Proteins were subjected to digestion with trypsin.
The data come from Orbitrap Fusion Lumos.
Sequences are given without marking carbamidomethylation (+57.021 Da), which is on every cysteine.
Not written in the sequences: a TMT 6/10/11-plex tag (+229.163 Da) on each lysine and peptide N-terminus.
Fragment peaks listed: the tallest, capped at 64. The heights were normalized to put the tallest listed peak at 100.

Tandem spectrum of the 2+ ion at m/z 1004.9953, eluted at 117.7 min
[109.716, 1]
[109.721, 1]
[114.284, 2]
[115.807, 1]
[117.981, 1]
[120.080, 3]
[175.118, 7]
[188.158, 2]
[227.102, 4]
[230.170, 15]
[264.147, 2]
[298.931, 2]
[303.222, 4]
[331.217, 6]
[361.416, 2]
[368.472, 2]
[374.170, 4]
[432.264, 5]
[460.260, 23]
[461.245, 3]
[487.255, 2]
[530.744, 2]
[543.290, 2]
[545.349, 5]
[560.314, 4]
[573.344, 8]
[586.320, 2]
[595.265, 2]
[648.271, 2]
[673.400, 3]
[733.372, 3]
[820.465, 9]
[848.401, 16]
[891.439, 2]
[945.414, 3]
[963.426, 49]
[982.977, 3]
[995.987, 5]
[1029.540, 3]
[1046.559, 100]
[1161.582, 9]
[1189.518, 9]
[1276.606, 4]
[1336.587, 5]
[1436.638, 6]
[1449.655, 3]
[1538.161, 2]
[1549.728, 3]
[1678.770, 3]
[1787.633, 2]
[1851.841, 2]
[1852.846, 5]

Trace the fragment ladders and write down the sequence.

A neutral mass of 2007.976 Da follows from the precursor at m/z 1004.9953 with charge 2+.

y series | from C-terminus | start H2O + H+ (19.018):
y1 175.118: +156.100 = R
y ion 461.245: +286.127 = residues left unassigned
y ion 560.314: +99.069 = V
y ion 673.400: +113.086 = L/I
y ion 820.465: +147.065 = F
y ion 1046.559: +226.094 = a gap that may be E + P (this step gives no order)
y ion 1161.582: +115.023 = D
y ion 1276.606: +115.024 = D
y ion 1436.638: +160.032 = C(+57.02)
y ion 1549.728: +113.090 = L/I
y ion 1678.770: +129.042 = E
Intact peptide (MH+) less the final y ion: 330.21 = T with the terminal +229.16

Beginning at a proton (1.007), read the b ions from the N-terminus:
b1 331.217: +330.210 = T with the terminal +229.16
b2 460.260: +129.043 = E
b3 573.344: +113.084 = L/I
b4 733.372: +160.028 = C(+57.02)
b5 848.401: +115.029 = D
b6 963.426: +115.025 = D
b8 1189.518: +226.092 = a gap that may be E + P (this step gives no order)
b9 1336.587: +147.069 = F

Putting the steps together: TELCDD[226.092 Da]FLV[286.127 Da]R. This is not a full sequence. L stands for leucine or isoleucine, which have the same mass.

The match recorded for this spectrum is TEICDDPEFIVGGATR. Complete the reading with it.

PE accounts for the 226.092 gap (calc. 226.095).
GGAT accounts for the 286.127 gap (calc. 286.128).
Calculated mass 2007.977 Da; observed 2007.976 Da.

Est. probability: 99%
Annotated peaks: immonium F (120.08), y1 (175.12), int(PE) (227.10), cleaved tag (230.17), a1 (303.22), b1 (331.22), int(PEF) (374.17), a2 (432.26), b2 (460.26), y5 (461.25), int(PEFI) (487.26), y6-NH3 (543.29), a3 (545.35), y6 (560.31), b3 (573.34), int(PEFIV) (586.32), y7 (673.40), b4 (733.37), y8 (820.47), b5 (848.40), b6-H2O (945.41), b6 (963.43), precursor-H2O(2+) (995.99), y10-NH3 (1029.54), y10 (1046.56), y11 (1161.58), b8 (1189.52), y12 (1276.61), b9 (1336.59), y13 (1436.64), y14 (1549.73), y15 (1678.77)